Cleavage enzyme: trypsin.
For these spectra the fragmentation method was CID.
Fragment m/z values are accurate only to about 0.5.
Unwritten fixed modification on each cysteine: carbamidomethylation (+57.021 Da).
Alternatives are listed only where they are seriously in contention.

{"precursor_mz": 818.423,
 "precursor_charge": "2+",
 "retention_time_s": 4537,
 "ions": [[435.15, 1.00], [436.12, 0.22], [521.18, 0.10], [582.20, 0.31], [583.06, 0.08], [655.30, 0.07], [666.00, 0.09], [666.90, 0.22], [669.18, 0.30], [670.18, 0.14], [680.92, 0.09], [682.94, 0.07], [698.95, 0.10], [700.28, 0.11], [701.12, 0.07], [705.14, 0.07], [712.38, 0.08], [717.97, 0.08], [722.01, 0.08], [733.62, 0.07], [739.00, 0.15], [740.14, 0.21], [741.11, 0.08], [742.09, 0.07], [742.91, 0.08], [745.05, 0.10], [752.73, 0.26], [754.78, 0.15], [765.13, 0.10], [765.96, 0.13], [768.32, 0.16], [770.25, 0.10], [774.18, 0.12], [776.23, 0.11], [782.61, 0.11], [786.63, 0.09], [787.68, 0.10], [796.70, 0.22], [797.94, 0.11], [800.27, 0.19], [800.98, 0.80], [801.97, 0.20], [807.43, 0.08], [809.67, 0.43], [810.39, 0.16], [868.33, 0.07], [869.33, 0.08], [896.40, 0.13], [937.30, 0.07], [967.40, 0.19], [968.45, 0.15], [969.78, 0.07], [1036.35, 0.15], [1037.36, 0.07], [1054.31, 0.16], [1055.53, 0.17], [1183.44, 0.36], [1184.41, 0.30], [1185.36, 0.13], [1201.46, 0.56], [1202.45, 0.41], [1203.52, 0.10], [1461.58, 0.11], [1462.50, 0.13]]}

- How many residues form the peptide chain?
  It has 14 residues.

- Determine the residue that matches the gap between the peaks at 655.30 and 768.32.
  It works out to 113.02, which fits leucine or isoleucine (L/I) (residue mass 113.08).

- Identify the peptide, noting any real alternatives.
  {"VLEEALLQASM[Oxidation]PYR": "firm, 99%"}

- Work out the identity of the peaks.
  435.15 (y3), 436.12 (y3 isotope), 582.20 (y4), 583.06 (y4 isotope), 655.30 (b6), 669.18 (y5), 670.18 (y5 isotope), 712.38 (y12(2+)), 740.14 (y6), 741.11 (y6 isotope), 768.32 (b7), 809.67 (parent-H2O(2+)), 896.40 (b8), 967.40 (b9), 968.45 (b9 isotope), 1036.35 (b10-H2O), 1054.31 (b10), 1183.44 (b11-H2O), 1184.41 (b11-H2O isotope), 1201.46 (b11), 1202.45 (b11 isotope), 1461.58 (b13)